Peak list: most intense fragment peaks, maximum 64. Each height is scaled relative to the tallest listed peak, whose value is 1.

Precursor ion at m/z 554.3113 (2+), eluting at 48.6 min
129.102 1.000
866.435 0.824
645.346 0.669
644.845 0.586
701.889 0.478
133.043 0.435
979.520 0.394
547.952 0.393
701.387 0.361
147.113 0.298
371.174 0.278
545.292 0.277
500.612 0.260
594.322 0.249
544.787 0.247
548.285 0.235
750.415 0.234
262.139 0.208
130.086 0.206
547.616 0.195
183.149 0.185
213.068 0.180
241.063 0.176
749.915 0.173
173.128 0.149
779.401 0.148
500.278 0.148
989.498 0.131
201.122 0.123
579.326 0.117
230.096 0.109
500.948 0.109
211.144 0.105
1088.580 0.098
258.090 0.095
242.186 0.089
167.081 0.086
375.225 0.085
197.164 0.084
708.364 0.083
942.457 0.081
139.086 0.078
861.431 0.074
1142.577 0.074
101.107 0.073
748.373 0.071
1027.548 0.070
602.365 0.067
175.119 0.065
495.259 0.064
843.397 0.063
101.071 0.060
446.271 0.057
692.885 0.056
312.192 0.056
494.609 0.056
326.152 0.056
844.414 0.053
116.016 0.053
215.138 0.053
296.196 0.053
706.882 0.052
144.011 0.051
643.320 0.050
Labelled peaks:
y(1) +K 147.113
y(2) +D 262.139
y(6) 708.364
y(7) +A 779.401
y(8) +S 866.435
y(9) +I 979.520
b(2) +KI 242.186
y(1)-H2O 129.102
y(1)-NH3 130.086
b(3)-NH3 312.192
a(1) 101.107
Leading candidate: KISAIVN[Ammonia-loss]HDK
Conf.: likely
Observed mass: 1106.608 Da

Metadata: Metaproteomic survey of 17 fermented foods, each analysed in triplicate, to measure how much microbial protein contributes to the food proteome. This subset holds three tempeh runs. Recorded for this sample: material: tempeh; extract: SDS lysate, S-Trap tryptic peptides. The proteins underwent trypsin digestion. The measurements used Orbitrap Exploris 480 as the mass spectrometer and HCD for fragmentation.